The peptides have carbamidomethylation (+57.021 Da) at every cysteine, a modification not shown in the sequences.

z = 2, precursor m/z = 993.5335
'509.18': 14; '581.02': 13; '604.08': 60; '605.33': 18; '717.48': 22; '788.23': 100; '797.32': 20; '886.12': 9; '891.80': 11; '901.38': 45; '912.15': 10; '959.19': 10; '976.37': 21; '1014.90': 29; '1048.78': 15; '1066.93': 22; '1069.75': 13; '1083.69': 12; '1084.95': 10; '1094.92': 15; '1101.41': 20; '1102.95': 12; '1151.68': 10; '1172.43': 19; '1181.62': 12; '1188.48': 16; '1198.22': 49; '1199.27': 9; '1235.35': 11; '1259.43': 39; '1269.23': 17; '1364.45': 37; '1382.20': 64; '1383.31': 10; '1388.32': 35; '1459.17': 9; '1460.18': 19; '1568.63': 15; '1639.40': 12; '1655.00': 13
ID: ELNGLAESASILAIGEAEAK
Confidence: 99%
Modifications: none | Chemical formula: C85H144N22O32 | Calculated mass: 1985.0317 Da | Precursor mass error: +10.4 ppm | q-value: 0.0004 | Protein: Flotillin (C8U37_10422, A0A2T5INH4) | Taxon: Trichococcus patagoniensis | Measured neutral mass: 1985.052 Da | Residues whose order the peaks leave open: E1-A6, S10-I11, G15-E16, A17-K20
Peaks accounted for: 604.08: y6, 788.23: y8, 901.38: y9, 1101.41: y11, 1172.43: y12, 1259.43: y13, 1388.32: y14, 1198.22: b12, 1269.23: b13, 1568.63: b16, 509.18: b5-H2O, 581.02: b6-NH3, 797.32: b8-NH3, 1364.45: b14-H2O, 1199.27: b12 M+1

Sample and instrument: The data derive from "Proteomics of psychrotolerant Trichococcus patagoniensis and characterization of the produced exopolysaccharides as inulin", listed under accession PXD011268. The biological source of the sample is Trichococcus patagoniensis. Recorded for this sample: strain: DSM 18806T; material: cells; treatment: growth at 0 °C; extract: French press lysate, in-gel tryptic digest; fraction: gel slice b. Digest: trypsin. Spectra were recorded on LTQ Orbitrap using CID fragmentation. The fragment scans are low resolution (about ±0.5 m/z).